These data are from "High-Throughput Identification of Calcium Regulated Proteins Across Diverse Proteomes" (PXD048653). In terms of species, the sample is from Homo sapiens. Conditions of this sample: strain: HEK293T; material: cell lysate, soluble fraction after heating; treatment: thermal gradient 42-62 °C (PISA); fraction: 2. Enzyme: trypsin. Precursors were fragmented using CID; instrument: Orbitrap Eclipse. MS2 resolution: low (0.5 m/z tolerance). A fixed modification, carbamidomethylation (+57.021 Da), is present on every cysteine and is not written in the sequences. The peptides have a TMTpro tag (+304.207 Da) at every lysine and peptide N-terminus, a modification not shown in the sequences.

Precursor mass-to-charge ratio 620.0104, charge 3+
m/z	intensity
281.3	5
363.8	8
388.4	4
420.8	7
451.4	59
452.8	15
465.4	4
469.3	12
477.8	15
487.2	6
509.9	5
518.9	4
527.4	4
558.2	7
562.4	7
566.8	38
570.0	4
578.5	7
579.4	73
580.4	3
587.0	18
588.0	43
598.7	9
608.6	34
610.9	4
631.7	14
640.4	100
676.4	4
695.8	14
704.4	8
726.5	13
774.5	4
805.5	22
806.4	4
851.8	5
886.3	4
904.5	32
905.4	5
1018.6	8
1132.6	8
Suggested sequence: LEEEVNNFQK
Estimated confidence: firm
PTMs: only the fixed ones
Chemical formula: C70[13C]14H134N16[15N]4O26
Monoisotopic mass: 1857.0129 Da
Precursor mass error: -1.9 ppm
Bond coverage: 7 of 9
Source protein: Septin-11 (SEPTIN11, Q9NVA2)
Location: 388-397
Taxon: Homo sapiens
Measured neutral mass: 1857.009 Da
Order not fixed by the main ion series: L1-E3
Explained peaks: y_3++ 363.8 | y_4++ 420.8 | y_1 451.4 | b_5++ 452.8 | y_5-NH3++ or y_5-H2O++ 469.3 | y_5++ 477.8 | b_6++ 509.9 | y_6++ 527.4 | y_2-NH3 562.4 | b_7++ 566.8 | y_2 579.4 | y_2 iso1 580.4 | b_8++ 640.4 | b_3 676.4 | b_9-H2O++ or b_9-NH3++ 695.8 | b_9++ 704.4 | y_3 726.5 | b_4 805.5 | b_4 iso1 806.4 | b_5 904.5 | b_5 iso1 905.4 | b_6 1018.6 | b_7 1132.6